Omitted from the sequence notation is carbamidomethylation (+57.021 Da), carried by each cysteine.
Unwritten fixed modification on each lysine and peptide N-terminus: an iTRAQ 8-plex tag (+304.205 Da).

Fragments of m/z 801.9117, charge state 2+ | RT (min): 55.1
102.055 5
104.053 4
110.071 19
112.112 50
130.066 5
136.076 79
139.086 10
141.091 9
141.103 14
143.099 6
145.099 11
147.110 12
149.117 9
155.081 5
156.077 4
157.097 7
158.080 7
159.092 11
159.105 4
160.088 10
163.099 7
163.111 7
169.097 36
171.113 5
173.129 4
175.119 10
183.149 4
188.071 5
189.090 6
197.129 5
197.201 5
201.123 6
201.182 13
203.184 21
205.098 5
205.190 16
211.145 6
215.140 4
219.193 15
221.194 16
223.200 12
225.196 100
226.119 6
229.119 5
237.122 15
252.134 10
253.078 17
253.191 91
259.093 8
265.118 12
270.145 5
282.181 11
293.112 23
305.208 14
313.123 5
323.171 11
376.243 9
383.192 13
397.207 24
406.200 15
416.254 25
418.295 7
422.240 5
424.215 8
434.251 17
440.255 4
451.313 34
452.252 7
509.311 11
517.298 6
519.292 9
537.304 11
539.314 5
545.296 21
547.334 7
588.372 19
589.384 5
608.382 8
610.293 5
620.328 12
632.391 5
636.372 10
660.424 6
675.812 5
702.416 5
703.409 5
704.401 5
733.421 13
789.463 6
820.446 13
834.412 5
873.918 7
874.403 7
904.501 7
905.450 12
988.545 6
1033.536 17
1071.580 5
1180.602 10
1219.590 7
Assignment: ELLEDEFYIGA
Estimated probability: 70%
Peak identities: 136.08 [Imm-Y] | 434.25 [b1] | 1033.54 [b6] | 1180.60 [b7] | 904.50 [b5] | 547.33 [b2] | 789.46 [b4] | 660.42 [b3] | 102.06 [Imm-E]

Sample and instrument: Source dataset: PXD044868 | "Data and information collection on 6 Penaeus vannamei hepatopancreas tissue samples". The material is from Penaeus vannamei. Recorded for this sample: material: hepatopancreas; treatment: white spot syndrome virus infection; time: 12 h post infection. Enzyme used for proteolysis: trypsin. The measurements were made on Q Exactive HF.